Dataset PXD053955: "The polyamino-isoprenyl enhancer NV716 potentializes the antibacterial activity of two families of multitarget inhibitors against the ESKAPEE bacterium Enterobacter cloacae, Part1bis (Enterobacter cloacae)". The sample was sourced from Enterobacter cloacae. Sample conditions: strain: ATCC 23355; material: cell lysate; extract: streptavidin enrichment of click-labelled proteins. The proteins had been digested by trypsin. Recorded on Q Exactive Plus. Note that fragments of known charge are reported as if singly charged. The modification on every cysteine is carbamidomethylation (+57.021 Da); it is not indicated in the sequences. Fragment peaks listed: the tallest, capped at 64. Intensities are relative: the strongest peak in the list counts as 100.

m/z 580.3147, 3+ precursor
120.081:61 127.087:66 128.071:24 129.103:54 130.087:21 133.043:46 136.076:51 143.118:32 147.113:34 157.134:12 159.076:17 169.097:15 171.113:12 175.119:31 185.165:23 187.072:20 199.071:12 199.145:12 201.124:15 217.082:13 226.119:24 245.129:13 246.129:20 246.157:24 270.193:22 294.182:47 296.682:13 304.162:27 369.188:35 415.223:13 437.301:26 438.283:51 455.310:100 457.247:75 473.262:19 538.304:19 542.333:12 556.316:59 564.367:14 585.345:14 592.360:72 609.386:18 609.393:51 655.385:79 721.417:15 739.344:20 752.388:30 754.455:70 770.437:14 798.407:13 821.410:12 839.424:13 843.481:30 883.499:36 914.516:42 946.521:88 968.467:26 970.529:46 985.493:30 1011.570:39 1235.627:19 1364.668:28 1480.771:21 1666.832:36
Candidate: RLPAK[+43.0058]CSEVVVYFK
Est. probability: 90%
Alternatives: none close
Elemental formula: C79H127N21O21S
Calculated mass: 1737.9236 Da
Error: -0.8 ppm
Explained intensity: 56%
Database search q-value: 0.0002
Residues whose order the peaks leave open: R1-L2, P3-A4
Peak identities: 120.08 immonium F, 127.09 b2-17(2+), 129.10 y1-18, 130.09 y1-17, 133.04 immonium C(cam), 136.08 immonium Y, 147.11 y1, 169.10 PA internal, 175.12 b3-18(2+), 199.07 SE-18 internal, 199.15 VV internal, 217.08 SE internal, 270.19 b2, 294.18 y2, 296.68 b5-17(2+), 415.22 SEVV internal, 438.28 b4, 457.25 y3, 538.30 y4-18, 556.32 y4, 592.36 b5-17, 609.39 b5, 655.39 y5, 752.39 b6-17, 754.46 y6, 839.42 b7-17, 883.50 y7, 968.47 b8-17, 970.53 y8, 985.49 b8